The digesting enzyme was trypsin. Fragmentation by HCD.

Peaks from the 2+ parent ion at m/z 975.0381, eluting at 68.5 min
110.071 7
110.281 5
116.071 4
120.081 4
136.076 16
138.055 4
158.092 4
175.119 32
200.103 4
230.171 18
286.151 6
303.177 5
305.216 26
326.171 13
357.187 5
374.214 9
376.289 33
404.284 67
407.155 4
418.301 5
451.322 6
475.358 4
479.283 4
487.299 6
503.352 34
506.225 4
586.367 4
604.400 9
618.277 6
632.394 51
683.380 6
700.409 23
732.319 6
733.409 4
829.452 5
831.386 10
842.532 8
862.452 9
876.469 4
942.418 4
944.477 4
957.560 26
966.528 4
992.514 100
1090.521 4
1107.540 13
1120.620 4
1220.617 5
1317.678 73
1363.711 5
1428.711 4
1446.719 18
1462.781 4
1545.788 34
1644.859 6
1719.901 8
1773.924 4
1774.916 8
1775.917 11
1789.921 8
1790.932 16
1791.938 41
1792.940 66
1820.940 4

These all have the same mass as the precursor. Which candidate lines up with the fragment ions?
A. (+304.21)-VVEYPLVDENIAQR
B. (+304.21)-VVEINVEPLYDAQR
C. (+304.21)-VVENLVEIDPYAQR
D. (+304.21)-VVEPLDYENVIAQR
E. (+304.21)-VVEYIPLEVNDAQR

Final answer: D, (+304.21)-VVEPLDYENVIAQR. b and y ions that find a matching peak: 12 for A, 10 for B, 10 for C, 21 for D and 11 for E.

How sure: high
Peak annotations: immonium Y at 136.076 | y1-NH3 at 158.092 | y1 at 175.119 | int AQ at 200.103 | y2-NH3 at 286.151 | y2 at 303.177 | intact tag at 305.216 | int VEP at 326.171 | y3-NH3 at 357.187 | y3 at 374.214 | a1 at 376.289 | b1 at 404.284 | int YEN at 407.155 | a2 at 475.358 | y4 at 487.299 | b2 at 503.352 | int YENV at 506.225 | y5 at 586.367 | a3 at 604.400 | int PLDYE at 618.277 | b3 at 632.394 | y6-NH3 at 683.380 | y6 at 700.409 | int PLDYEN at 732.319 | y7 at 829.452 | b5 at 842.532 | b6 at 957.560 | precursor-NH3++ at 966.528 | y8 at 992.514 | y9-NH3 at 1090.521 | y9 at 1107.540 | b7 at 1120.620 | y10 at 1220.617 | y11 at 1317.678 | b9 at 1363.711 | y12-H2O at 1428.711 | y12 at 1446.719 | b10 at 1462.781 | y13 at 1545.788